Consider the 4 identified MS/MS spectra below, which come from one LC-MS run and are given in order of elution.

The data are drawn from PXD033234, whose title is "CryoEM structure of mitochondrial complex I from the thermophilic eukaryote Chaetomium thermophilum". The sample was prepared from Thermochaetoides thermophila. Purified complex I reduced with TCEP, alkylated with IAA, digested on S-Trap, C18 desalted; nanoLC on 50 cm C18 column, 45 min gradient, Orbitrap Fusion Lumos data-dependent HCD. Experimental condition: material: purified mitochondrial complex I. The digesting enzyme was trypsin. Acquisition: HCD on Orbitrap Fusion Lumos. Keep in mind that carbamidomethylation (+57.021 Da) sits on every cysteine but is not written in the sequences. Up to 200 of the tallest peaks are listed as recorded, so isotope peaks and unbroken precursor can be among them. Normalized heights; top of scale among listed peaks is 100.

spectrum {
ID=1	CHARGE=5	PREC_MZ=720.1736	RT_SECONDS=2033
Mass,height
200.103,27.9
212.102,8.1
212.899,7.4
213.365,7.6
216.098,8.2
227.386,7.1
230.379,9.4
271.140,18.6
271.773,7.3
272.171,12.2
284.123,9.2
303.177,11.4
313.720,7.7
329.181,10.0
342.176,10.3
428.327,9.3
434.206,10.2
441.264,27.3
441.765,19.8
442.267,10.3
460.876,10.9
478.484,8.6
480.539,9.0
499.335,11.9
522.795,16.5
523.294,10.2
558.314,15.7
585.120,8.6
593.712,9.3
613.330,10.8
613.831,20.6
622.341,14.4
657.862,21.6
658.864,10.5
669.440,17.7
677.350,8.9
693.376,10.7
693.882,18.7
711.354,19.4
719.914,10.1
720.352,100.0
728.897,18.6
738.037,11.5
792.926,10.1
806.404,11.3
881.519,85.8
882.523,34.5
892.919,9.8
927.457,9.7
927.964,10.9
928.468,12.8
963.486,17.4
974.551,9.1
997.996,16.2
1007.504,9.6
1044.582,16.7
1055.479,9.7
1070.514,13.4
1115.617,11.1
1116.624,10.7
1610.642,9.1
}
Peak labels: 272.171 = y2, 499.335 = y4, 669.440 = y6, 881.519 = y8, 441.264 = y8++, 1044.582 = y9, 522.795 = y9++, 1115.617 = y10, 558.314 = y10++, 622.341 = y11++, 657.862 = y12++, 693.376 = y13++, 728.897 = y14++, 792.926 = y15++, 329.181 = b3, 677.350 = b14++, 927.457 = b19++, 613.330 = y11-H2O++, 613.831 = y11-NH3++, 200.103 = internal QA, 216.098 = internal SQ, 271.140 = internal QAA, 284.123 = internal PAD, 342.176 = internal QAAA, 441.765 = y8++ iso1, 442.267 = y8++ iso2, 523.294 = y9++ iso1, 693.882 = y13++ iso1, 882.523 = y8 iso1, 927.964 = b19++ iso1, 928.468 = b19++ iso2, 1116.624 = y10 iso1
Top candidate: LSQLSSKPAPADSAKDAADASQAAAQAYPDAVKVPR as its M+1 isotope
ID confidence: 90%
Calculated mass: 3594.8278 Da
Cleavages seen: 14 of 35
Species: Chaetomium thermophilum

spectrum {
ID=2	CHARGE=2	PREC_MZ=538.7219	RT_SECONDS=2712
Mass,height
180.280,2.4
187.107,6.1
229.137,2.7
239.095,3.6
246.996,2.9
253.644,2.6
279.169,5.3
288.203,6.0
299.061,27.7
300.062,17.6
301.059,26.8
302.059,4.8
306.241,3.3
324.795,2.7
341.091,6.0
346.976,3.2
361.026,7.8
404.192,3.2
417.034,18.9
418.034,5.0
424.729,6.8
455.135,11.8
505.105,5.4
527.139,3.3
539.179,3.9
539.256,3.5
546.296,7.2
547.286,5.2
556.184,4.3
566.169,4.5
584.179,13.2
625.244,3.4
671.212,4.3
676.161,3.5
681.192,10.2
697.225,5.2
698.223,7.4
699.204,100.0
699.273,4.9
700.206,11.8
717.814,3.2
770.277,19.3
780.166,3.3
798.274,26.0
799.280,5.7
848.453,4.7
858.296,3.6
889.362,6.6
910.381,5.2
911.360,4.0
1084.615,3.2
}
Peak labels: 279.169 = y2, 187.107 = b2, 455.135 = b4, 584.179 = b5, 699.204 = b6, 798.274 = b7, 911.360 = b8, 566.169 = b5-H2O, 681.192 = b6-H2O, 556.184 = a5, 671.212 = a6, 770.277 = a7, 700.206 = b6 iso1, 799.280 = b7 iso1
Top candidate: SVEDEDVIF, carrying an aluminium ion in place of three protons (+23.958 Da) at an undetermined site
ID confidence: 90%
Species: Chaetomium thermophilum

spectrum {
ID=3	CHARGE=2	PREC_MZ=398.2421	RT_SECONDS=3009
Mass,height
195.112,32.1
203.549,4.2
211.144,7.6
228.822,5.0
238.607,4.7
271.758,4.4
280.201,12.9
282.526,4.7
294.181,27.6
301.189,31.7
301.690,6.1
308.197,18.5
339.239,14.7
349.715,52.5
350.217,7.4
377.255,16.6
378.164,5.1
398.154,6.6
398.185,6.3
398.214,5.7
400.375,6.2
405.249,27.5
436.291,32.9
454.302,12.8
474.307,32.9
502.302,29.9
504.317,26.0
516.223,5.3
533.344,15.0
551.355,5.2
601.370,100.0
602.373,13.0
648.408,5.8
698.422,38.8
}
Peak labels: 294.181 = y2, 504.317 = y4, 601.370 = y5, 301.189 = y5++, 698.422 = y6, 349.715 = y6++, 195.112 = b2, 502.302 = b5, 474.307 = a5, 211.144 = internal PL, 308.197 = internal PPL, 339.239 = internal PLK, 405.249 = internal PPPL, 436.291 = internal PPLK, 533.344 = internal PPPLK, 301.690 = y5++ iso1, 350.217 = y6++ iso1, 602.373 = y5 iso1
Top candidate: PPPPLKF
ID confidence: 95%
Calculated mass: 794.4691 Da
Cleavages seen: 4 of 6
Species: Chaetomium thermophilum
Peptide ends: one end was not made by the enzyme

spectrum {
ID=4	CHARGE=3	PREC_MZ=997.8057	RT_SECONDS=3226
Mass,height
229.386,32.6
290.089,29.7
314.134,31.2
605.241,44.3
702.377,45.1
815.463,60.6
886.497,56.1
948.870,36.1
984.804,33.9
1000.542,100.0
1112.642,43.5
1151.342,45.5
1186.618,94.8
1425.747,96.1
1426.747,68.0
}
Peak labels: 702.377 = y6, 815.463 = y7, 886.497 = y8, 1000.542 = y9, 1186.618 = y10, 1425.747 = y13, 605.241 = b6, 314.134 = internal PES, 1426.747 = y13 iso1
Top candidate: TSDETAPESVAQFSDPAAWNALEAVVER as its M+1 isotope
ID confidence: 90%
Calculated mass: 2989.3941 Da
Cleavages seen: 7 of 27
Species: Chaetomium thermophilum